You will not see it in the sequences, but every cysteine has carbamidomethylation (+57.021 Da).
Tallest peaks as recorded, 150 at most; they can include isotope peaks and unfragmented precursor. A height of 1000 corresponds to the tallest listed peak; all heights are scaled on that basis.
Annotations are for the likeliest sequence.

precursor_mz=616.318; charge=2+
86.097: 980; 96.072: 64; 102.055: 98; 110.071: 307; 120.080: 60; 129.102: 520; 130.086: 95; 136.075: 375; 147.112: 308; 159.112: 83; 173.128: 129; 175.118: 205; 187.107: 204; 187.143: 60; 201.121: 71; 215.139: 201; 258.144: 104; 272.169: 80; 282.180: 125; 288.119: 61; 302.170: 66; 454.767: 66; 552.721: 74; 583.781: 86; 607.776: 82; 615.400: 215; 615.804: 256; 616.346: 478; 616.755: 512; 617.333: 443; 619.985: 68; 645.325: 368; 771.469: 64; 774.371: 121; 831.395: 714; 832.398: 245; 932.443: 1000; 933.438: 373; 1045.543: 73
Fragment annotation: 86.10 imm L/I | 102.06 imm E | 159.11 a(2) | 173.13 int. SI-CO | 175.12 y(1) | 187.11 b(2) | 187.14 int. IT-CO | 201.12 int. SI | 215.14 int. IT | 272.17 y(2) | 282.18 b(3)-H2O | 288.12 int. TGE | 302.17 int. SIT | 645.33 y(6) | 774.37 y(7) | 831.40 y(8) | 832.40 y(8) 13C | 932.44 y(9) | 933.44 y(9) 13C | 1045.54 y(10)
Sequence: VSITGETSNAPR
Confidence: 99%
Alternative assignments: none in contention
PTMs: none
Formula: C50H86N16O20
Theoretical neutral mass: 1230.6204 Da
Share of listed intensity explained: 56%
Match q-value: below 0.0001
Organism: Nasonia vitripennis
Stretches of unproven order: V1-S2, T7-A10

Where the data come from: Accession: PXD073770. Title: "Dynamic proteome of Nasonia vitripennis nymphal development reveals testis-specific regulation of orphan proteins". This one is from Nasonia vitripennis. The digesting enzyme was trypsin. The experiment used Q Exactive HF as its mass spectrometer.